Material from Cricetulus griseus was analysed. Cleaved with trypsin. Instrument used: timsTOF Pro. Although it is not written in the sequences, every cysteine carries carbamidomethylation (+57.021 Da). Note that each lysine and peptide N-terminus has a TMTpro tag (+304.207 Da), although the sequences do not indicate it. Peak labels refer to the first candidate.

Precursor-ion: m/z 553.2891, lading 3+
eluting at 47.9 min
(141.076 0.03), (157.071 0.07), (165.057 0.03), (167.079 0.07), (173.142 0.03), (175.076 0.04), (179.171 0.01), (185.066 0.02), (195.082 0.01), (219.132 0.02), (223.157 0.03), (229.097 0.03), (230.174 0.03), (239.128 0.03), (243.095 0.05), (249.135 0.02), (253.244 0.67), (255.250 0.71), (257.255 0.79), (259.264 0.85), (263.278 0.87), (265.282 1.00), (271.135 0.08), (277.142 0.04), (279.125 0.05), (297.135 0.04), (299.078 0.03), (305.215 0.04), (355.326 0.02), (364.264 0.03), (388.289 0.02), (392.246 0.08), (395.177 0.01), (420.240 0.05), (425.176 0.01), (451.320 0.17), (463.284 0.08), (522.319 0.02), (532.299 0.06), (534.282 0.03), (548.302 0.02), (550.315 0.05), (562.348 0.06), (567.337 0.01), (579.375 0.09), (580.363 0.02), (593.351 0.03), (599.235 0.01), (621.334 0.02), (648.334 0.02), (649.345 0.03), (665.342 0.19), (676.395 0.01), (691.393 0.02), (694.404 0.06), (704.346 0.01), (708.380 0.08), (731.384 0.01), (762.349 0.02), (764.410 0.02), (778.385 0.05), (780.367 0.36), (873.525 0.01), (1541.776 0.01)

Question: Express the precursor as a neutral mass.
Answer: By the relation M = (m/z − 1.00728) × 3, M is 1656.845 Da.

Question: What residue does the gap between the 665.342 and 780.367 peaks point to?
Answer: Gap 115.025: aspartate (D), residue mass 115.027.

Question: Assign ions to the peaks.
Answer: 780.37 b5; 665.34 b4; 451.32 y1; 579.38 y2; 463.28 b2; 392.25 b1; 694.40 y3; 532.30 b3-18; 562.35 y2-17; 550.32 b3; 305.22 whole tag; 522.32 a3; 764.41 y4-17; 676.40 y3-18

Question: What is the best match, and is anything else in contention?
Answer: {"SASDDPSDQK": "99%"}

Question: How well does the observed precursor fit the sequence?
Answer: Taking 553.2890 as the calculated m/z, the error equals +0.2 ppm.